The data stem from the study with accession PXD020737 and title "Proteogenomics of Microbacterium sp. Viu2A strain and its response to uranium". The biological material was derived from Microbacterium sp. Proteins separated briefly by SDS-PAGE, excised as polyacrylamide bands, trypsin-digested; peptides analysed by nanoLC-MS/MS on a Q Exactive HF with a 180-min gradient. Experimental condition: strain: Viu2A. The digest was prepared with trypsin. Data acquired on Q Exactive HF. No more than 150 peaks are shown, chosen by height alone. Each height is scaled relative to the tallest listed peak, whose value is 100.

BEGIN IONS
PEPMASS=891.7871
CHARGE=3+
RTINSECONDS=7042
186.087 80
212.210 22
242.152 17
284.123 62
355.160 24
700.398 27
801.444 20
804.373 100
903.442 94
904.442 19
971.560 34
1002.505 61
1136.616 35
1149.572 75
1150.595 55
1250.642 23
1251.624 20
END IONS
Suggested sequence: GQLQVAANEGLDNLTFVVNC(cam)NLQR
Estimated probability: 90%
PTMs: carbamidomethylation on C20; Formula: C113H185N35O38S; Precursor error: +2.0 ppm; Matched intensity: 59%; Bonds covered: 6 of 23
Peak assignments:
186.087: b2
804.373: y6
903.442: y7
904.442: y7 M+1
1002.505: y8
1149.572: y9
1250.642: y10